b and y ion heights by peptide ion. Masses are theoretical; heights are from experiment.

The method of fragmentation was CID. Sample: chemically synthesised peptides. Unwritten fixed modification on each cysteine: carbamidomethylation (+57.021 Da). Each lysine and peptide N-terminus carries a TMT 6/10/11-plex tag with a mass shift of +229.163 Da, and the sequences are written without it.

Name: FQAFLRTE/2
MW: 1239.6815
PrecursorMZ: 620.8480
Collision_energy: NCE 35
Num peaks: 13
249.108 10 y2
377.239 18 b1
405.209 7 y3
496.798 100 b6^2+
505.297 41 b2
518.293 10 y4
547.321 80 b7^2+
576.334 37 b3
665.362 12 y5
723.403 56 b4
736.399 23 y6
836.487 43 b5
864.457 35 y7

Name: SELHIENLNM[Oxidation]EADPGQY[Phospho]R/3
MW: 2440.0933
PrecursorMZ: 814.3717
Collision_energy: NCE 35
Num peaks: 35
348.698 3 b4^2+
405.240 1 b5^2+
418.149 3 y2
446.245 4 b2
469.761 4 b6^2+
526.782 12 b7^2+
546.207 2 y3
559.329 5 b3
583.324 13 b8^2+
603.229 6 y4
638.737 1 y10^2+
640.346 12 b9^2+
695.279 2 y11^2+
696.388 13 b4
700.281 91 y5
713.864 14 b10^2+
752.300 6 y12^2+
778.385 40 b11^2+
871.417 100 b13^2+
873.364 5 y14^2+
886.345 6 y7
938.514 6 b6
941.893 1 y15^2+
948.454 2 b15^2+
998.435 4 y16^2+
1012.483 3 b16^2+
1015.388 4 y8
1052.557 3 b7
1133.998 6 b17^2+
1162.423 2 y9
1165.641 5 b8
1276.466 4 y10
1279.684 2 b9
1389.550 1 y11
1503.593 2 y12

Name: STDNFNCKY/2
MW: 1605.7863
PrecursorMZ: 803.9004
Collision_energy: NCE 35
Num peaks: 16
317.202 7 b1
418.250 6 b2
533.277 90 b3
539.339 11 y2
645.803 2 y8^2+
647.320 10 b4
699.370 33 y3
713.363 56 b8^2+
794.388 25 b5
813.413 12 y4
908.431 10 b6
960.481 13 y5
1068.462 6 b7
1074.524 100 y6
1189.551 10 y7
1290.599 11 y8

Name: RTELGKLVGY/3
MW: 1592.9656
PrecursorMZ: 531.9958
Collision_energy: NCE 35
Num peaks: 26
182.081 21 y1
193.639 6 b1^2+
239.103 27 y2
244.163 6 b2^2+
308.684 61 b3^2+
338.171 6 y3
365.226 12 b4^2+
386.271 6 b1
393.737 6 b5^2+
404.760 9 y5^2+
433.271 6 y6^2+
451.255 9 y4
489.813 3 y7^2+
554.334 9 y8^2+
572.366 33 b6^2+
616.362 9 b3
628.908 100 b7^2+
678.442 45 b8^2+
706.953 58 b9^2+
729.446 6 b4
786.467 3 b5
808.513 3 y5
865.534 15 y6
978.619 15 y7
1107.661 6 y8
1208.709 3 y9

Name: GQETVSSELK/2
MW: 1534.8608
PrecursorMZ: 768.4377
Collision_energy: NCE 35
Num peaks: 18
287.192 13 b1
376.276 49 y1
415.250 25 b2
489.360 70 y2
544.293 68 b3
618.402 22 y3
645.341 63 b4
705.434 40 y4
744.409 57 b5
792.466 100 y5
831.441 29 b6
891.535 42 y6
918.473 15 b7
992.583 70 y7
1047.516 70 b8
1121.625 24 y8
1160.600 42 b9
1249.684 7 y9

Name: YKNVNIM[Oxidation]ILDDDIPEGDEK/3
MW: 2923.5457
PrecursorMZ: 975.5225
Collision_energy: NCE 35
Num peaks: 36
376.276 5 y1
452.235 6 y6^2+
482.305 1 b4^2+
505.318 11 y2
508.777 1 y7^2+
539.326 8 b5^2+
595.869 7 b6^2+
620.345 1 y3
669.386 19 b7^2+
677.367 9 y4
725.928 10 b8^2+
750.491 5 b2
782.470 7 b9^2+
806.409 3 y5
839.984 23 b10^2+
864.534 1 b3
867.919 1 y13^2+
897.497 17 b11^2+
903.462 100 y6
924.461 8 y14^2+
955.011 31 b12^2+
963.603 2 b4
1011.553 83 b13^2+
1016.546 11 y7
1077.646 3 b5
1124.600 4 b15^2+
1131.573 7 y8
1190.730 4 b6
1210.625 6 b17^2+
1246.600 7 y9
1275.146 1 b18^2+
1337.765 1 b7
1361.627 7 y10
1450.849 1 b8
1474.711 4 y11
1587.795 1 y12